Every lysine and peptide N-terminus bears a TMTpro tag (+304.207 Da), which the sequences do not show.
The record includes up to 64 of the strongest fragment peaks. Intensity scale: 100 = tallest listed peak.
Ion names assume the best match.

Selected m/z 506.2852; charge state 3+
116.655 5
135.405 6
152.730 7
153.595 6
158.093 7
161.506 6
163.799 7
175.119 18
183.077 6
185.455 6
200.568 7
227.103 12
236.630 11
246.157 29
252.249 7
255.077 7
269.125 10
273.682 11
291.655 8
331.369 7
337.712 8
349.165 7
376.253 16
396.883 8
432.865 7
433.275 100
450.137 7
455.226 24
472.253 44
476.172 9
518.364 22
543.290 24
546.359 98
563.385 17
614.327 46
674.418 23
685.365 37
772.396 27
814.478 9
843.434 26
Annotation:
175.119 → y1 +R
246.157 → y2 +A
472.253 → y4 +PE
236.630 → y4++
543.290 → y5 +A
614.327 → y6 +A
685.365 → y7 +A
772.396 → y8 +S
843.434 → y9 +A
376.253 → b1 +A
433.275 → b2 +G
546.359 → b3 +L
674.418 → b4 +Q
158.093 → y1-NH3
455.226 → y4-NH3
814.478 → b6-H2O
518.364 → a3
227.103 → internal PE
Top candidate: AGLQASAAAPEAR (prob. 99%)
Matched intensity: 77%
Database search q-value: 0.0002
From protein: AMP deaminase 2 (Ampd2, Q9DBT5)
Position in protein: 20-32
Protein's organism: Mus musculus
Measured neutral mass: 1515.834 Da

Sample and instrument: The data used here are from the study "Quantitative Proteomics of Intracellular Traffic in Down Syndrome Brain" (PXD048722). organism=Mus musculus. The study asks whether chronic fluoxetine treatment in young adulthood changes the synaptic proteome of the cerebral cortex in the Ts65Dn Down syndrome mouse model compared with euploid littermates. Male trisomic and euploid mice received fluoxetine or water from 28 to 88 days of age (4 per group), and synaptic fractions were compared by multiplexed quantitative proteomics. Proteins were subjected to digestion with trypsin. Instrument: Orbitrap Fusion.